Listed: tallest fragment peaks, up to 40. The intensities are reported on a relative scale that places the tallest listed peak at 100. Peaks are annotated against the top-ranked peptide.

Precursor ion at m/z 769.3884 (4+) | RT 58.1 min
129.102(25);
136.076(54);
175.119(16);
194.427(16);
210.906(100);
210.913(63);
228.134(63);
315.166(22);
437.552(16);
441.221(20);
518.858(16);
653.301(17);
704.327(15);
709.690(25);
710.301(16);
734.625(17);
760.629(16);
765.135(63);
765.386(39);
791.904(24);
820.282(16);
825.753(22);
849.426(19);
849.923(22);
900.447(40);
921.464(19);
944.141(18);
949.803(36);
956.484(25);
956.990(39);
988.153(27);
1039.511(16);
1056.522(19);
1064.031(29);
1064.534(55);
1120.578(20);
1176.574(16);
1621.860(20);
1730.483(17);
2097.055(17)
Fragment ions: 175.119 [y(1)], 441.221 [y(3)], 653.301 [y(5)], 1039.511 [y(9)], 1176.574 [y(10)], 791.904 [y(14)++], 849.426 [y(15)++], 956.484 [y(17)++], 1064.031 [y(19)++], 709.690 [y(19)+++], 1120.578 [y(20)++], 949.803 [y(26)+++], 228.134 [b(2)], 315.166 [b(3)], 765.135 [parent-NH3++++], 136.076 [imm Y], 765.386 [parent-NH3++++ isotope], 849.923 [y(15)++ isotope], 956.990 [y(17)++ isotope], 1064.534 [y(19)++ isotope]
Leading candidate: INSTNAAYLSQLTDGVHLHTLTAPDEHR
Confidence in the match: 90%
Mods: none; Molecular formula: C132H208N40O45; Theoretical neutral mass: 3073.5217 Da; Error: +0.9 ppm; Bond coverage: 12 of 27; Source protein: Transcription repressor NadR (nadR, P39667); Residues whose order the peaks leave open: I1-N2, T4-Y8, S10-Q11, L12-T13, G15-L18, T20-A23, P24-D25, E26-H27

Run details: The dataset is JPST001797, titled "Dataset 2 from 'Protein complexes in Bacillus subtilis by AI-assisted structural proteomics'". Sample: Bacillus subtilis subsp. subtilis str. 168. Experimental condition: strain: 168; material: cell debris (insoluble fraction); treatment: in-cell crosslinking with DSSO; fraction: SCX 14. The enzyme used for digestion was trypsin. These spectra were measured on Q Exactive HF.